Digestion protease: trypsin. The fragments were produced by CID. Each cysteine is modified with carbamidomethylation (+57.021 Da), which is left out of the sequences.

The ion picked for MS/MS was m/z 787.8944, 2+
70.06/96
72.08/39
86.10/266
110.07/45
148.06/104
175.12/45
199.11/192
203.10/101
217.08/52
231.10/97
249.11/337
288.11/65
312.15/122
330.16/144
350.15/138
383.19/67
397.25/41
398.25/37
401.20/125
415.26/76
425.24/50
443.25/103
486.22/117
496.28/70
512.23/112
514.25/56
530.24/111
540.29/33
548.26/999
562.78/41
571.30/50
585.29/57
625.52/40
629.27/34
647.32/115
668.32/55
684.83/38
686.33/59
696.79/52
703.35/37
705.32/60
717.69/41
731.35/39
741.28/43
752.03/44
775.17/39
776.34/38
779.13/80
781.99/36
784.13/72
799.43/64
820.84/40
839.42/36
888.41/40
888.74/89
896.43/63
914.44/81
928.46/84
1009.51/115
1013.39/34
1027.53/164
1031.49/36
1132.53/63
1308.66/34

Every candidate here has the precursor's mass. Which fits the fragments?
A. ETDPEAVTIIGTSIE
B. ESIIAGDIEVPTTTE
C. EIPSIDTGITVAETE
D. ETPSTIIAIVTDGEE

The answer is B, ESIIAGDIEVPTTTE.

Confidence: 0.99
Peaks accounted for: 148.06 y1 | 249.11 y2 | 350.15 y3 | 548.26 y5 | 647.32 y6 | 1132.53 y11 | 217.08 b2 | 330.16 b3 | 443.25 b4 | 571.30 b6 | 686.33 b7 | 799.43 b8 | 928.46 b9 | 1027.53 b10 | 231.10 y2-18 | 530.24 y5-18 | 312.15 b3-18 | 425.24 b4-18 | 496.28 b5-18 | 668.32 b7-18 | 1009.51 b10-18 | 1308.66 b13-18 | 415.26 a4 | 199.11 internal PT | 203.10 internal TT | 401.20 internal PTTT | 70.06 Imm-P | 86.10 Imm-L/I